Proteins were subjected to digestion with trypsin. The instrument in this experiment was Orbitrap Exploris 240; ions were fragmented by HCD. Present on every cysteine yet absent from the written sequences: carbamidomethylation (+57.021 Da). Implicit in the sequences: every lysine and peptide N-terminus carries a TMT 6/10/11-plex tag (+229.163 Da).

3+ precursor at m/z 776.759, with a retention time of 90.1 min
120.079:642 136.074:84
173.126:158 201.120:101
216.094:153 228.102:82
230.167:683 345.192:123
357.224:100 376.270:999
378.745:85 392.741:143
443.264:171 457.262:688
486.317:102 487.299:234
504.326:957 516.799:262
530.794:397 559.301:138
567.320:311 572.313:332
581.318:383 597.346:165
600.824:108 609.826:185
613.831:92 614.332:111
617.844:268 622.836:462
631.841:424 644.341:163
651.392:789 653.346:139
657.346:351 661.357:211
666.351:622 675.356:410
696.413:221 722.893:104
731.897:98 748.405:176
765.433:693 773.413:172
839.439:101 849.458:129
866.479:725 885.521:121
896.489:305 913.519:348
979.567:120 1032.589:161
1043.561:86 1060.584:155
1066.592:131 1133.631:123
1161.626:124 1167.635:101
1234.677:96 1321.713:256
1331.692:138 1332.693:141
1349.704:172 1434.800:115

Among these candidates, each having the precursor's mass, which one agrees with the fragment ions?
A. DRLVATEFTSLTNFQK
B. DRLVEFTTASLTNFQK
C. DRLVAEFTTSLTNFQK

C fits best.

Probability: 0.99
Assignments:
ion	m/z
Imm-F	120.079
internal SL-CO	173.126
internal SL	201.120
internal TN	216.094
intact tag	230.167
b1	345.192
b4(2+)	357.224
y1	376.270
b5(2+)	392.741
b6(2+)	457.262
y2-H2O	486.317
y2-NH3	487.299
y2	504.326
b7(2+)	530.794
b8-H2O(2+)	572.313
b8(2+)	581.318
b3-NH3	597.346
b9-H2O(2+)	622.836
b9(2+)	631.841
y3	651.392
b10-H2O(2+)	666.351
b10(2+)	675.356
b4-NH3	696.413
b11-H2O(2+)	722.893
b11(2+)	731.897
y4-NH3	748.405
y4	765.433
b12-H2O(2+)	773.413
b13(2+)	839.439
y5-NH3	849.458
y5	866.479
a6	885.521
b6-NH3	896.489
b6	913.519
y6	979.567
a7	1032.589
b7-NH3	1043.561
b7	1060.584
y7	1066.592
a8	1133.631
b8	1161.626
y8	1167.635
a10	1321.713
b10-H2O	1331.692
b10-H2O iso1	1332.693
b10	1349.704